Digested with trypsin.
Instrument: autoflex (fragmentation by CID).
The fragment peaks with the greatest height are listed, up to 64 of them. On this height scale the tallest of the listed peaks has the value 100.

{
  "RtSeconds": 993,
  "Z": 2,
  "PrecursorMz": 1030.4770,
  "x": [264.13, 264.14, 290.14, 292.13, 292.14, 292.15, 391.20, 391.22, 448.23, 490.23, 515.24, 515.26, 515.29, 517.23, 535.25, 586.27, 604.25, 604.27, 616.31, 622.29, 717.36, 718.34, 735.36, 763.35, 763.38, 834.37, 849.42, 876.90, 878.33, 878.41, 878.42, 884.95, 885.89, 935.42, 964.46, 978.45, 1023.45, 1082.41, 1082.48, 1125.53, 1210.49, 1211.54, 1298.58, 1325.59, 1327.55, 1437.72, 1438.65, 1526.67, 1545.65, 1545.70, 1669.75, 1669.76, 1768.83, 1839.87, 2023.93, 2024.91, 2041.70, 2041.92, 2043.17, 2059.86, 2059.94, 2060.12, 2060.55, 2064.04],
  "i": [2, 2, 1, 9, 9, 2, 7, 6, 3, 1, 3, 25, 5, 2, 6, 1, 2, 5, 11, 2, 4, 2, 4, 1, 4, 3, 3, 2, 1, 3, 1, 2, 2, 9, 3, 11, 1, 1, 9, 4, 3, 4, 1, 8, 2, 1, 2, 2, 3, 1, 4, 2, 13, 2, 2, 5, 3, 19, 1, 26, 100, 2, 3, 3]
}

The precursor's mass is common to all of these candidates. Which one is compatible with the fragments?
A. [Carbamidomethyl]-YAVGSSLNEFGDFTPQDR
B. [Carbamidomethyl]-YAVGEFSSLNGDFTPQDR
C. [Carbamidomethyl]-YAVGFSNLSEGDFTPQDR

Answer: A, [Carbamidomethyl]-YAVGSSLNEFGDFTPQDR. Totals of matched b and y ions: 23 for A, 13 for B and 13 for C.

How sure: 85%
Peak identities:
  264.13 a(2)
  292.13 b(2)
  391.20 b(3)
  448.23 b(4)
  515.26 y(4)
  517.23 b(5)-H2O
  535.25 b(5)
  604.27 b(6)-H2O
  616.31 y(5)
  622.29 b(6)
  717.36 b(7)-H2O
  735.36 b(7)
  763.35 y(13)^2+
  763.38 y(6)
  849.42 b(8)
  878.41 y(7)
  935.42 y(8)
  978.45 b(9)
  1082.48 y(9)
  1125.53 b(10)
  1211.54 y(10)
  1325.59 y(11)
  1438.65 y(12)
  1545.70 b(14)
  1669.75 y(15)
  1768.83 y(16)
  1839.87 y(17)
  2059.94 prec